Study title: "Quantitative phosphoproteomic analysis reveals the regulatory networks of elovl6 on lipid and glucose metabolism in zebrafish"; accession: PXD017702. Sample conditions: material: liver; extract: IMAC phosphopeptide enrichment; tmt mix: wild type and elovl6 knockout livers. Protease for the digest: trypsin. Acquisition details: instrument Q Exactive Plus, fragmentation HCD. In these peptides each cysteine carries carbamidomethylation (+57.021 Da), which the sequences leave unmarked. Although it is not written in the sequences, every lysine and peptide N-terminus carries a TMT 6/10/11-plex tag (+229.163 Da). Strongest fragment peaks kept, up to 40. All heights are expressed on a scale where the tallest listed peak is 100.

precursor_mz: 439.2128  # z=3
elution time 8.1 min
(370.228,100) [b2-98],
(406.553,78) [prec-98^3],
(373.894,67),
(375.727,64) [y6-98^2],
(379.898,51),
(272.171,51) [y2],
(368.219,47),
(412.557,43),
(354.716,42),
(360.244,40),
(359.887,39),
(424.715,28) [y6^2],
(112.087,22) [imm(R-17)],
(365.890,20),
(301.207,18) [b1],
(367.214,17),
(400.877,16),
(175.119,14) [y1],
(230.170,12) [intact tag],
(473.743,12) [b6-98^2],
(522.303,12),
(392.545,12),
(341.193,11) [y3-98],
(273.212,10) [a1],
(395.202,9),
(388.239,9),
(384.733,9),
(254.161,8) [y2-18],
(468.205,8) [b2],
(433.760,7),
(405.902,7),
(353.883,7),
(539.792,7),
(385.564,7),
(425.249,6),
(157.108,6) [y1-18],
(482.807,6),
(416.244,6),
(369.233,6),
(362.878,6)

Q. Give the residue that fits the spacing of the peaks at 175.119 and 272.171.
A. They sit 97.052 apart, and that matches proline (P) (residue mass 97.053).

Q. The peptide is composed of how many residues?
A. Length: 8 residues.

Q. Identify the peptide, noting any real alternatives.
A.
* AS[Phospho]PRRS[Phospho]PR - very high, 99%

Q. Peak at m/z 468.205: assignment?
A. The peak at m/z 468.205 comes from b2, that is, the first 2 residues (AS), charge 1+.

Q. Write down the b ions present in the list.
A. b1 and b2.

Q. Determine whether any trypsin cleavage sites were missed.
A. Yes; the enzyme missed 2, after R4 and R5.